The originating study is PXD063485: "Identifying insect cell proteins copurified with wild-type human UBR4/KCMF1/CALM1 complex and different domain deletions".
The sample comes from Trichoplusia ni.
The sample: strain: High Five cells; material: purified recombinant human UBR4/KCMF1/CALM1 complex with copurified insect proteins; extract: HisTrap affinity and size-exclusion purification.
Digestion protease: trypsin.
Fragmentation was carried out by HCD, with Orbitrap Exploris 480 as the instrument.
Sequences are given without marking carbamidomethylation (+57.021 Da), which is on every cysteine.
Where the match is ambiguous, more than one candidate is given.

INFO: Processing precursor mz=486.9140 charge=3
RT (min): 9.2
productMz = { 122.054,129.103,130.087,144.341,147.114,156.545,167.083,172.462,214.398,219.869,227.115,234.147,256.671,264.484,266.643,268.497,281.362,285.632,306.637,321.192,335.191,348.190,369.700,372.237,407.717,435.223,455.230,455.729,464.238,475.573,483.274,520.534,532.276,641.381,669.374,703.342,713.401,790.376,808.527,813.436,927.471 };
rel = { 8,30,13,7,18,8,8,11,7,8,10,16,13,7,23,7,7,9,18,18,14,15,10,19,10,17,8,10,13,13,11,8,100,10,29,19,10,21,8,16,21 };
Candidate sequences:
- SRKPAESGNPSNSK (confidence 0.99)
PTMs: none
Error: -1.4 ppm
Explained intensity: 66%
Backbone bonds with an ion: 8 of 13
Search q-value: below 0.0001
Protein match: Chromodomain-helicase-DNA-binding protein 7 (LOC113501251, A0A7E5WBN9)
Taxon: Trichoplusia ni
Measured neutral mass: 1457.720 Da
Order not fixed by the main ion series: S1-K3, P4-E6, G8-N9
Labelled peaks: 129.103 [y1-18] | 130.087 [y1-17] | 147.114 [y1] | 227.115 [b2-17] | 234.147 [y2] | 266.643 [y5^2] | 335.191 [b6^2] | 348.190 [y3] | 369.700 [b7-18^2] | 372.237 [b3] | 435.223 [y4] | 455.230 [b9-18^2] | 455.729 [b9-17^2] | 464.238 [b9^2] | 532.276 [y5] | 641.381 [a6] | 669.374 [b6] | 703.342 [y7] | 790.376 [y8] | 927.471 [b9]